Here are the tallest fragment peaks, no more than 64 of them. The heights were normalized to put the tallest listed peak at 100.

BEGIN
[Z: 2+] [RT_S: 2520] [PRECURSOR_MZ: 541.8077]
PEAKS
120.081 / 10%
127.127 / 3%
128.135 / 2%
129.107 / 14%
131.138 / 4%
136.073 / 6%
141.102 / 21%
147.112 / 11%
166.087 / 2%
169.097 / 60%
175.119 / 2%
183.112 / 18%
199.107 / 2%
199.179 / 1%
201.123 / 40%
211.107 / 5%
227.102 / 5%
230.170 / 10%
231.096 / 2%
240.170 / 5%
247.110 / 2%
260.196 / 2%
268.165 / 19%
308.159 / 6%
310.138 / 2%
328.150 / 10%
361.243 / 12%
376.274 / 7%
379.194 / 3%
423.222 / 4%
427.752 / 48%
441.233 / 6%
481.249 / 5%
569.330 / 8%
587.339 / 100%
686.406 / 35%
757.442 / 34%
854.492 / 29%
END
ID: EVPAVPETLK (prob. 99%)
PTMs: none
Calculated monoisotopic mass: 1081.6019 Da
Bonds covered: 7 of 9
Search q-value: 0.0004
Taxon: Homo sapiens
Precursor neutral mass: 1081.601 Da
Stretches of unproven order: E1-V2, P6-E7
Identified fragments: y5 587.339 | internal PA 169.097 | y8^2+ 427.752 | a2 201.123 | y6 686.406 | y7 757.442 | y8 854.492 | internal PA-CO 141.102 | internal VPA 268.165 | y3 361.243 | y1 147.112 | internal PET 328.150 | y5-H2O 569.330 | b3-H2O 308.159 | internal PETL 441.233 | b2-H2O 211.107 | internal PE 227.102 | b4-H2O 379.194 | y2 260.196 | internal PET-H2O 310.138 | internal PE-CO 199.107 | internal ET 231.096

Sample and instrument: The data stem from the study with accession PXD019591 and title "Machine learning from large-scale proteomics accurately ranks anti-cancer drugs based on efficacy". The sample was obtained from Homo sapiens. Conditions of this sample: material: cancer cell line. The peptides come from proteins digested with trypsin. The instrument in this experiment was Q Exactive Plus.